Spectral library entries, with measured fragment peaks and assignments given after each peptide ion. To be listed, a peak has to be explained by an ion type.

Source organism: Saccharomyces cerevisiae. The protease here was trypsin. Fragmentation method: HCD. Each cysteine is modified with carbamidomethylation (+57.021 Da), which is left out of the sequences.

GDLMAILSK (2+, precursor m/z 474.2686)
- 84.081[9] imm(K-NH3)
- 86.097[100] imm(L/I)
- 104.053[16] imm(M)
- 129.103[12] y1-H2O
- 130.087[9] y1-NH3
- 145.062[9] a2
- 147.114[19] y1
- 157.135[3] AI-CO internal
- 173.057[9] b2
- 173.129[4] LS-CO internal
- 185.130[3] AI internal
- 201.125[4] LS internal
- 217.138[18] LM-CO internal
- 234.146[2] y2
- 245.133[7] LM internal
- 258.147[14] a3
- 286.142[18] b3
- 316.172[3] LMA internal
- 347.232[14] y3
- 389.189[4] a4
- 417.184[3] b4
- 531.355[41] y5
- 662.396[56] y6
- 775.481[7] y7
Chance of being right: 0.90
Not ruled out: GDLMIALSK 0.05

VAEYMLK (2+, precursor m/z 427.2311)
- 84.045[4] imm(E-H2O)
- 84.081[33] imm(K-NH3)
- 86.097[47] imm(L/I)
- 102.056[9] imm(E)
- 104.053[18] imm(M)
- 129.103[37] y1-H2O
- 130.087[21] y1-NH3
- 136.077[73] imm(Y)
- 143.119[100] a2
- 147.114[52] y1
- 171.114[48] b2
- 173.093[7] AE-CO internal
- 201.089[22] AE internal
- 217.139[7] ML-CO internal
- 242.188[10] y2-H2O
- 245.134[4] ML internal
- 260.199[60] y2
- 265.120[16] EY-CO internal
- 267.118[13] YM-CO internal
- 275.105[6] EY-H2O internal
- 293.116[45] EY internal
- 295.114[20] YM internal
- 300.158[5] b3
- 364.154[78] AEY internal
- 391.241[35] y3
- 406.147[13] EYM-H2O internal
- 408.199[4] YML internal
- 424.157[25] EYM internal
- 495.195[19] AEYM internal
- 554.305[37] y4
- 665.338[11] y5-H2O
- 683.348[42] y5
- 754.386[74] y6
Chance of being right: 0.99